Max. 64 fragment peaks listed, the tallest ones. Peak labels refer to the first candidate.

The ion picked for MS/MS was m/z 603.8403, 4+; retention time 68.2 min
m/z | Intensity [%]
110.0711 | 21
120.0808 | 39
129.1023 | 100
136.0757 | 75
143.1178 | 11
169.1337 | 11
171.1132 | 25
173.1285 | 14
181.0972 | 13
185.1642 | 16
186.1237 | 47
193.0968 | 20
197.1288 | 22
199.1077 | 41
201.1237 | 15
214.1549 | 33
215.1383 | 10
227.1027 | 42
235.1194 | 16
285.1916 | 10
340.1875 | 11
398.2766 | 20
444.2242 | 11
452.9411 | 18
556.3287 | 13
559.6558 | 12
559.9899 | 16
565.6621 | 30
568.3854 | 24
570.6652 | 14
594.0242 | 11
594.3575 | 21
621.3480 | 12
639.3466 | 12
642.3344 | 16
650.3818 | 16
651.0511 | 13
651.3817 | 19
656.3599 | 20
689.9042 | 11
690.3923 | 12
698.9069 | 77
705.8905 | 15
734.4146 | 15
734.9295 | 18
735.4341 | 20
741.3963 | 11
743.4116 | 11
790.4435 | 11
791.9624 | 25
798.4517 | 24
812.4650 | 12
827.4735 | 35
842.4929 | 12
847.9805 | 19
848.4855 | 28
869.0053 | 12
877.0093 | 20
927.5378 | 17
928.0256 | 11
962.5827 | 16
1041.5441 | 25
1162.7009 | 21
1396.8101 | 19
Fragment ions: 962.58 = y8 | 1162.70 = y10 +SI | 650.38 = y11^2 +H | 1396.81 = y12 +P | 698.91 = y12^2 | 791.96 = y14^2 +SV | 827.47 = y15^2 +A | 877.01 = y16^2 +V | 927.54 = y17^2 +T | 651.05 = y18^3 +P | 689.90 = y12-H2O^2 | 690.39 = y12-NH3^2 | 444.22 = b4-H2O | 642.33 = b6-H2O | 741.40 = b7-H2O | 214.15 = a2 | 110.07 = immonium H | 136.08 = immonium Y | 651.38 = y18^3 isotope
Best candidate: QIGYPTVASVPHSIINGYKRVL
Posterior probability: 0.90
Other candidates: -
Modifications: none | Chemical formula: C111H178N30O30 | Error: -0.2 ppm | Cleavages seen: 9 of 21 | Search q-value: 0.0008 | Taxon: Homo sapiens | Order not shown by the fragments: Q1-Y4, S9-V10, S13-I14, I15-L22

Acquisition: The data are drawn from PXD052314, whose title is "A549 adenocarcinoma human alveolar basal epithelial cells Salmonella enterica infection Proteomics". Species in the dataset: Escherichia coli and Homo sapiens. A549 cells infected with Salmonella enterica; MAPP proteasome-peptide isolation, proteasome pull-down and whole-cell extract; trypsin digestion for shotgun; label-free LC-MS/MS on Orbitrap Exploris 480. Sample conditions: strain: A549; material: cells. The analysis was done without digesting the sample with a protease. MS2 spectra: HCD, acquired on Orbitrap Exploris 480.